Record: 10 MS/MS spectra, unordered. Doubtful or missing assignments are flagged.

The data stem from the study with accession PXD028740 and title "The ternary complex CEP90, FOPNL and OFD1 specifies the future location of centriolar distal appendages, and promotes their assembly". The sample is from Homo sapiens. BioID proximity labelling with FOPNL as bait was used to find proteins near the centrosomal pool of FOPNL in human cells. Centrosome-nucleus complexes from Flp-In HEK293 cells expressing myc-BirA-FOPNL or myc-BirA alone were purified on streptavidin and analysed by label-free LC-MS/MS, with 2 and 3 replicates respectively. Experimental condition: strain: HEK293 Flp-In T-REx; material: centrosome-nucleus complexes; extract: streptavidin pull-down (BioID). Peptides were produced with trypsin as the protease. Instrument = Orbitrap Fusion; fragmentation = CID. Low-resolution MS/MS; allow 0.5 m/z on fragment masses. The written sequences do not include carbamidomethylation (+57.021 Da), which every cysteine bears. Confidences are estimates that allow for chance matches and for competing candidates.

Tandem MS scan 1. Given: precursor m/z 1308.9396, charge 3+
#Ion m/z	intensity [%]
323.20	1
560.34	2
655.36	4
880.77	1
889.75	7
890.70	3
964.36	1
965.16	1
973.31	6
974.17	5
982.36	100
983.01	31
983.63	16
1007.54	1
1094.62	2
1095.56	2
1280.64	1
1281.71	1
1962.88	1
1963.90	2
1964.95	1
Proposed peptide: EFTNQEAAEPKEVPAHSTEVGRDHNEEEGEETGLR as its M+3 isotope (45%)
Ions assigned:
  889.75 b16++
  983.63 b18++

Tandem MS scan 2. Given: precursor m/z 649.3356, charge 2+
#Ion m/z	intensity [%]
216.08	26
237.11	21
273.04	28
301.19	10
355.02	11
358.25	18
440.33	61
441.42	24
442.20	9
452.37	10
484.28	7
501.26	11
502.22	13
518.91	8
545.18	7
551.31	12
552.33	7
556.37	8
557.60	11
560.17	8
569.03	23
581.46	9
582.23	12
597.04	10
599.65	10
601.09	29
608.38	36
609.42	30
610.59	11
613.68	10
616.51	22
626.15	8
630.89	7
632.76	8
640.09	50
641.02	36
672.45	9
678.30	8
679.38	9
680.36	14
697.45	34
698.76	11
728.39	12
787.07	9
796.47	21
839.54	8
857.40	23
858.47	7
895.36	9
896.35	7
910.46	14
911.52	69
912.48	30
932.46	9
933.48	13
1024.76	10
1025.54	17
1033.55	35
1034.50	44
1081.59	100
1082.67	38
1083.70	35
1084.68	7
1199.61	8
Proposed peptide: SQGLDVQEPPVK as its M+1 isotope (40%) or SQ(deam)GLDVQEPPVK (10%)
A deamidated peptide is hard to tell from a heavier isotope of the unmodified one.
Ions assigned, taking the likeliest candidate:
  216.08 b2
  273.04 b3
  358.25 a4
  440.33 y4
  441.42 y4 iso1
  484.28 b5-NH3
  501.26 b5
  551.31 y5-H2O
  582.23 b6-H2O
  640.09 parent-H2O++
  679.38 y6-H2O
  680.36 y6-NH3
  697.45 y6
  728.39 b7
  796.47 y7
  839.54 b8-H2O
  857.40 b8
  858.47 b8 iso1
  911.52 y8
  912.48 y8 iso1
  1033.55 b10-H2O
  1034.50 b10-NH3
  1081.59 y10
  1082.67 y10 iso1

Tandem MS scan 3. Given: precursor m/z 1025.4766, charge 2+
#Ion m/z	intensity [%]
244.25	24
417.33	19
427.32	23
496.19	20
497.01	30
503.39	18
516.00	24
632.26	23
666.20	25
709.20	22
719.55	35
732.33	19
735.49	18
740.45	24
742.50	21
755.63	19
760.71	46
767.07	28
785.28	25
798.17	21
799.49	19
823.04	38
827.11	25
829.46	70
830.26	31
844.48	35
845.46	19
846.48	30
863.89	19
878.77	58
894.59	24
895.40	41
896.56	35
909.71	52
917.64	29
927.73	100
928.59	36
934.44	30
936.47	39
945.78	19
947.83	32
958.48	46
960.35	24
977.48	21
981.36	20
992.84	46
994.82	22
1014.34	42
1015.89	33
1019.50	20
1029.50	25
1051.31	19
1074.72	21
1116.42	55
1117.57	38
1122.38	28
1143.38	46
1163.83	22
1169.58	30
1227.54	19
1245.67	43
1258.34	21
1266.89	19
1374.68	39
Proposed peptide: LMQMTAEESANSPVDTTPK (90%)
Ions assigned:
  244.25 y2
  740.45 y7-NH3
  844.48 y8
  845.46 y8 iso1
  894.59 y17-H2O++
  934.44 b8
  958.48 y9
  1029.50 y10
  1116.42 y11
  1117.57 y11 iso1
  1245.67 y12
  1374.68 y13

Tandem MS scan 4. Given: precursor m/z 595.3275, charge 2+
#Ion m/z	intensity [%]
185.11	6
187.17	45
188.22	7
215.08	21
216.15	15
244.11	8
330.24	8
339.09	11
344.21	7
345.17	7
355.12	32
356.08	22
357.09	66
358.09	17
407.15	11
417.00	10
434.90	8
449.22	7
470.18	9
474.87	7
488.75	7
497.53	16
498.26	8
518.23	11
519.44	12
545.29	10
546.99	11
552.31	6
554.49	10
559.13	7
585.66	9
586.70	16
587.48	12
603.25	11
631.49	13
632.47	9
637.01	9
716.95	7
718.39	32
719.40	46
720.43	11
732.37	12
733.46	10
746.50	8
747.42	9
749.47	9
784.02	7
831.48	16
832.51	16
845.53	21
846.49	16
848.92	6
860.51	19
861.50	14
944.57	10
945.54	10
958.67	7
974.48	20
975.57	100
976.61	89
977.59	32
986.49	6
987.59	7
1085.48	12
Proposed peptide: QSLETICLLL (70%)
Ions assigned:
  518.23 y4
  559.13 b5
  631.49 y5
  732.37 y6
  974.48 y8

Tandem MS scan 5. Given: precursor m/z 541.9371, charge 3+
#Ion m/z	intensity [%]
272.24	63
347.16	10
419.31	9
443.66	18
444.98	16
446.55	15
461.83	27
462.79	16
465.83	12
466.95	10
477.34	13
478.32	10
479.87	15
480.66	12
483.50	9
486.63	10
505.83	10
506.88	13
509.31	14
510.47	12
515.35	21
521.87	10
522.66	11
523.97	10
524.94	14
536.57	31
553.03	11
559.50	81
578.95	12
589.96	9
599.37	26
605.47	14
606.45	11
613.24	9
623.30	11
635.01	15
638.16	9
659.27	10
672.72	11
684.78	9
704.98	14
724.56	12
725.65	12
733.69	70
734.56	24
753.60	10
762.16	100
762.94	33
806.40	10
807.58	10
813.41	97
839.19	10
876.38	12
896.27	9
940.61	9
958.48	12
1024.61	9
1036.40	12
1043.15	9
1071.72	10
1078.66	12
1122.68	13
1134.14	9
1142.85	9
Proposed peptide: none found

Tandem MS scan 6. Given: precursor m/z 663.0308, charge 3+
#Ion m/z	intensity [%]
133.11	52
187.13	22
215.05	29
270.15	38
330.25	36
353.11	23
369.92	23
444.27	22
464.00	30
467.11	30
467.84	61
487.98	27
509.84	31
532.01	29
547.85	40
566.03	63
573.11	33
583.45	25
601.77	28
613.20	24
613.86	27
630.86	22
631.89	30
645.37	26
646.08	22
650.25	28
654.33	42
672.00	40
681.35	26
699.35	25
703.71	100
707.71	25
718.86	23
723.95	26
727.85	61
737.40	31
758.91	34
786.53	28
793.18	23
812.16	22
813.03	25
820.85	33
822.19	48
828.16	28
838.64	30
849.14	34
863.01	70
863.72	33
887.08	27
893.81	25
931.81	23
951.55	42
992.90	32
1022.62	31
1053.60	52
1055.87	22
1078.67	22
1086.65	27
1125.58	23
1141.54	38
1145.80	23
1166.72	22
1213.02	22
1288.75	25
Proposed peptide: unknown

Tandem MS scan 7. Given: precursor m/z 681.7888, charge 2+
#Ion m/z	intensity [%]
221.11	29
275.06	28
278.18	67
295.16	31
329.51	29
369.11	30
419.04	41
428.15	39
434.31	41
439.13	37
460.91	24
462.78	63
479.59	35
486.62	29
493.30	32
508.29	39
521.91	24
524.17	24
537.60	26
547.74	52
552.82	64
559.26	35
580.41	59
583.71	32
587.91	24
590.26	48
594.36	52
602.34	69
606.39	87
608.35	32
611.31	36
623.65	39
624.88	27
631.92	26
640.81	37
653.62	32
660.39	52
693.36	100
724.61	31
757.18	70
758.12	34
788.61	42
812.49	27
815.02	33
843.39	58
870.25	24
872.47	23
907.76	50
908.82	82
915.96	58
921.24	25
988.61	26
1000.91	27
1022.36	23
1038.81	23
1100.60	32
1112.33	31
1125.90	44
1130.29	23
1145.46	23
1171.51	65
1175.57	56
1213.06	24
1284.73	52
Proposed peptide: M(ox)FFDAELSQMQ (40%)
Ions assigned:
  278.18 y2
  295.16 b2
  493.30 y4
  606.39 y5
  757.18 b6
  758.12 b6 iso1
  870.25 b7
  921.24 y8

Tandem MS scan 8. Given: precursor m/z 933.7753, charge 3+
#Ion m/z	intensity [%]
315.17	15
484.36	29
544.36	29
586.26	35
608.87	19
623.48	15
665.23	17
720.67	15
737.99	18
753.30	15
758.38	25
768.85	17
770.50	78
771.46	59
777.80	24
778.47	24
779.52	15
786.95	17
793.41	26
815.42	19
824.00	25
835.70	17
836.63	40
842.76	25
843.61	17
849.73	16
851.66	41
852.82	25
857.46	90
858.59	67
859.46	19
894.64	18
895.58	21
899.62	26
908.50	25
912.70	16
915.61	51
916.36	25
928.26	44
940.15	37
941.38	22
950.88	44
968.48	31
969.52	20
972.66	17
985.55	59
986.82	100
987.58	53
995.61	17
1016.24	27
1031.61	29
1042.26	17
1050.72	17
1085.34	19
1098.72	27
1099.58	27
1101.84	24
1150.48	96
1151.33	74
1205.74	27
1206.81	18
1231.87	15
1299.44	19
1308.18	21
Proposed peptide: SVGEQPDVTHDPYEFLQSPEPAASAK (90%)
Ions assigned:
  544.36 y6
  623.48 y12++
  770.50 y8
  777.80 b14++
  851.66 b15++
  857.46 y9
  968.48 y10-NH3
  969.52 y10-NH3 iso1
  985.55 y10
  1098.72 y11
  1101.84 y20++
  1150.48 y21++

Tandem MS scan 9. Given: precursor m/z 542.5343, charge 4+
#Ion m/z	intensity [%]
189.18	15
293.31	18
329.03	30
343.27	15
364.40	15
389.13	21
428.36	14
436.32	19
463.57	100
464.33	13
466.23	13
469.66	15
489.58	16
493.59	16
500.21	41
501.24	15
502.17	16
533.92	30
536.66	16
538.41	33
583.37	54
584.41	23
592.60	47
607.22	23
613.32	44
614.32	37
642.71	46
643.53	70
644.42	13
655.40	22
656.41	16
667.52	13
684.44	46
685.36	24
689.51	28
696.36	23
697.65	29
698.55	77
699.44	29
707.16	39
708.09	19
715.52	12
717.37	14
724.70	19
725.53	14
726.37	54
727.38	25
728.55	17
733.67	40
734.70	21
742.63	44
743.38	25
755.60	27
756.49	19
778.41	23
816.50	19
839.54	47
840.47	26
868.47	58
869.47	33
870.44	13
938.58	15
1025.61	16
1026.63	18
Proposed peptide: FHSQIAAQTSASVLAEELHK (99%)
Ions assigned:
  500.21 b4
  501.24 b4 iso1
  538.41 parent-H2O++++
  592.60 y11++
  613.32 b5
  642.71 y12++
  655.40 y5
  684.44 b6
  685.36 b6 iso1
  707.16 y13++
  726.37 y6
  727.38 y6 iso1
  742.63 y14++
  778.41 y15++
  839.54 y7
  840.47 y7 iso1
  938.58 y8
  1025.61 y9

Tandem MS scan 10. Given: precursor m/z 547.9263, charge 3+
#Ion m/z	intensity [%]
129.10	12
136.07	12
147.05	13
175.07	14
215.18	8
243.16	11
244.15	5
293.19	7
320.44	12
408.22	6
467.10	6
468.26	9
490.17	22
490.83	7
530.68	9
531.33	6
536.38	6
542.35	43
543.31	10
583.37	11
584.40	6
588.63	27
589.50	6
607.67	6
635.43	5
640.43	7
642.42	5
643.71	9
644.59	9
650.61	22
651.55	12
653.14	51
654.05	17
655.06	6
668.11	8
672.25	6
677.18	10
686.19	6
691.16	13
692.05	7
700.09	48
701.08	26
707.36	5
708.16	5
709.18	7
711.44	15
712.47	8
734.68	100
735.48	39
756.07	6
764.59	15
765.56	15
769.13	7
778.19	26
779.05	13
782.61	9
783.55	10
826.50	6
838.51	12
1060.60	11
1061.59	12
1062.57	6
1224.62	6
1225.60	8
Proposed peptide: SSYEDYADKPLEKP (99%)
Ions assigned:
  136.07 Y immonium
  147.05 a2
  175.07 b2
  467.10 b4
  468.26 y4-H2O
  490.17 y12+++
  530.68 y9++ or b9++
  542.35 parent-H2O+++
  583.37 y5
  588.63 y10++
  635.43 b11++
  653.14 y11++
  700.09 b12++
  711.44 y6
  712.47 y6 iso1
  734.68 y12++
  778.19 y13++
  826.50 y7
  1060.60 y9